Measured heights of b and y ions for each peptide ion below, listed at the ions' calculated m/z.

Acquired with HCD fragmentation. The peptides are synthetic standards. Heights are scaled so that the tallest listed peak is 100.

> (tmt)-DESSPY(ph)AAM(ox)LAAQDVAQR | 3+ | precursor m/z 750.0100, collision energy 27
787.406 (100.0) (y7), 858.443 (94.8) (y8), 716.369 (51.7) (y6), 648.304 (50.0) (b4), 971.527 (37.9) (y9), 1130.460 (36.2) (b8), 374.215 (34.5) (y3), 588.310 (32.7) (y5), 1059.423 (19.0) (b7), 988.386 (17.2) (b6)
1277.496 (17.2) (b9), 175.119 (15.5) (y1), 303.178 (15.5) (y2), 473.283 (13.8) (y4), 559.785 (13.8) (y10++), 800.863 (8.6) (y14++), 474.240 (6.9) (b2), 1118.562 (6.9) (y10)

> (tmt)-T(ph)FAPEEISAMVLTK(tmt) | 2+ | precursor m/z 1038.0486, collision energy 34
1446.807 (100.0) (y11), 629.290 (96.0) (b3), 590.407 (59.0) (y3), 376.276 (54.0) (y1), 411.184 (54.0) (b1), 477.323 (53.0) (y2), 978.586 (45.0) (y7), 689.476 (31.0) (y4), 820.516 (29.0) (y5), 1517.845 (24.0) (y12)
891.553 (23.0) (y6), 1091.670 (21.0) (y8), 558.253 (20.0) (b2), 1664.913 (19.0) (y13), 984.428 (12.0) (b6), 1220.712 (12.0) (y9), 723.907 (6.0) (y11++), 855.385 (6.0) (b5), 1097.512 (5.0) (b7), 1485.690 (4.0) (b11)

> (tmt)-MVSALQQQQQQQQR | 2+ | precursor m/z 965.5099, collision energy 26
460.279 (100.0) (b2), 1470.741 (95.0) (y12), 361.211 (75.0) (b1), 731.432 (75.0) (b5), 1199.588 (72.0) (y9), 859.491 (60.0) (b6), 618.348 (59.0) (b4), 1071.529 (57.0) (y8), 1312.672 (56.0) (y10), 943.470 (55.0) (y7)
1569.809 (51.0) (y13), 175.119 (50.0) (y1), 547.311 (42.0) (b3), 987.549 (42.0) (b7), 1243.667 (41.0) (b9), 1115.608 (38.0) (b8), 815.412 (37.0) (y6), 1383.709 (36.0) (y11), 1371.725 (31.0) (b10), 559.295 (29.0) (y4)
1499.784 (27.0) (b11), 431.236 (24.0) (y3), 687.353 (24.0) (y5), 303.178 (23.0) (y2), 1755.901 (21.0) (b13)

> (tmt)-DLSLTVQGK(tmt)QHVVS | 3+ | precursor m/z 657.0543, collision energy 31
556.325 (100.0) (y8++), 764.959 (30.0) (b10++), 1111.642 (20.0) (y8), 658.397 (10.0) (b4), 700.929 (10.0) (b9++), 759.445 (10.0) (b5)

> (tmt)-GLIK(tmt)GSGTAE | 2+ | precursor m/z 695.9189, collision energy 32
622.392 (100.0) (b9++), 586.874 (76.0) (b8++), 507.839 (30.0) (b6++), 536.350 (22.0) (b7++), 513.360 (19.0) (b3), 400.276 (18.0) (b2), 878.478 (17.0) (y7), 991.562 (12.0) (y8), 464.323 (11.0) (b5++), 287.192 (10.0) (b1)
1104.646 (7.0) (y9), 870.618 (4.0) (b4), 219.098 (3.0) (y2), 927.639 (2.0) (b5)

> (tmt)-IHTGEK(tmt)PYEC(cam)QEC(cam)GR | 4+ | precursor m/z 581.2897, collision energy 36
562.845 (100.0) (b6++), 480.313 (46.0) (b2), 809.303 (46.0) (y6), 375.566 (44.0) (b6+++), 521.214 (44.0) (y4), 343.254 (43.0) (b1), 392.171 (39.0) (y3), 649.272 (32.0) (y5), 384.216 (29.0) (b5++), 938.345 (28.0) (y7)
240.660 (25.0) (b2++), 757.424 (20.0) (b9++), 1198.462 (20.0) (y9), 291.184 (16.0) (b3++), 407.917 (15.0) (b7+++), 767.425 (14.0) (b5), 175.119 (13.0) (y1), 232.140 (13.0) (y2), 319.695 (13.0) (b4++), 871.395 (13.0) (y12++)
1101.409 (13.0) (y8), 505.285 (12.0) (b9+++), 462.271 (9.0) (b8+++), 692.903 (9.0) (b8++), 778.363 (9.0) (y10++), 599.734 (8.0) (y9++), 921.919 (6.0) (y13++), 558.629 (5.0) (b10+++), 405.155 (4.0) (y6++), 837.440 (4.0) (b10++)
551.208 (3.0) (y8++), 638.382 (3.0) (b4), 842.885 (3.0) (y11++), 611.371 (2.0) (b7++), 901.469 (2.0) (b11++), 196.589 (1.0) (y3++)

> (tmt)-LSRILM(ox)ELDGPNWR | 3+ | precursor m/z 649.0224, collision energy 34
629.315 (100.0) (y5), 658.876 (86.9) (b9++), 175.119 (13.2) (y1), 792.935 (10.5) (b12++), 293.697 (7.9) (b3++), 544.820 (7.9) (b7++), 687.387 (7.9) (b10++), 744.342 (7.9) (y6), 857.426 (5.3) (y7), 361.198 (2.6) (y2)
406.781 (2.6) (b5++), 572.294 (2.6) (y4), 601.362 (2.6) (b8++), 986.469 (2.6) (y8)

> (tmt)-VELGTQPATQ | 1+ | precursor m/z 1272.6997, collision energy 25
857.493 (100.0) (b6), 1126.631 (19.0) (b9), 571.365 (17.0) (b3), 416.214 (16.0) (y4), 729.434 (15.0) (b5), 1025.583 (13.0) (b8), 458.281 (10.0) (b2), 628.387 (7.0) (b4), 329.239 (5.0) (b1), 815.426 (4.0) (y8)
944.468 (4.0) (y9), 544.273 (3.0) (y5), 954.546 (3.0) (b7), 248.124 (1.0) (y2), 702.342 (1.0) (y7)

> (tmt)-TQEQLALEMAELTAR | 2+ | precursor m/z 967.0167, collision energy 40
716.378 (100.0) (b4), 175.119 (94.0) (y1), 900.499 (83.0) (b6), 588.319 (63.0) (b3), 829.462 (60.0) (b5), 331.218 (58.0) (b1), 460.288 (53.0) (y4), 459.276 (46.0) (b2), 791.408 (39.0) (y7), 1142.625 (32.0) (b8)
1104.572 (27.0) (y10), 1013.583 (24.0) (b7), 246.156 (19.0) (y2), 589.330 (18.0) (y5), 1033.535 (17.0) (y9), 347.204 (15.0) (y3), 920.451 (15.0) (y8), 1217.656 (15.0) (y11), 1345.714 (15.0) (y12), 660.367 (11.0) (y6)
1474.757 (9.0) (y13), 1273.666 (6.0) (b9), 1602.816 (6.0) (y14), 1344.703 (4.0) (b10), 1473.746 (2.0) (b11)

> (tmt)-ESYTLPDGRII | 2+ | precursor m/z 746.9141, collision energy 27
458.309 (100.0) (y4), 1035.520 (50.0) (b7), 823.440 (24.0) (b5), 624.825 (23.0) (b9++), 359.213 (12.0) (b1), 670.388 (12.0) (y6), 681.367 (10.0) (b10++), 710.356 (8.0) (b4), 1134.615 (7.0) (y10), 609.308 (5.0) (b3)
446.245 (4.0) (b2), 245.186 (3.0) (y2), 783.472 (3.0) (y7), 884.520 (3.0) (y8), 1047.583 (2.0) (y9)

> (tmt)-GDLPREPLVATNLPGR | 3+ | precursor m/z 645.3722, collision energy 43
402.219 (100.0) (b2), 515.303 (60.0) (b3), 329.193 (38.0) (y3), 175.119 (37.0) (y1), 384.732 (31.0) (b5++), 728.405 (30.0) (y7), 1037.610 (29.0) (y10), 766.949 (27.0) (y14++), 746.920 (26.0) (b12++), 603.856 (22.0) (b9++)
827.473 (20.0) (y8), 554.322 (19.0) (b8++), 657.368 (14.0) (y6), 689.898 (14.0) (b11++), 442.277 (12.0) (y4), 449.253 (10.0) (b6++), 556.320 (9.0) (y5), 710.407 (9.0) (y13++), 940.557 (6.0) (y9), 1166.653 (6.0) (y11)
287.192 (5.0) (b1), 497.780 (5.0) (b7++), 232.140 (4.0) (y2), 612.355 (4.0) (b4), 803.462 (3.0) (b13++), 1107.636 (2.0) (b8), 661.881 (1.0) (y12++), 1492.832 (1.0) (b12)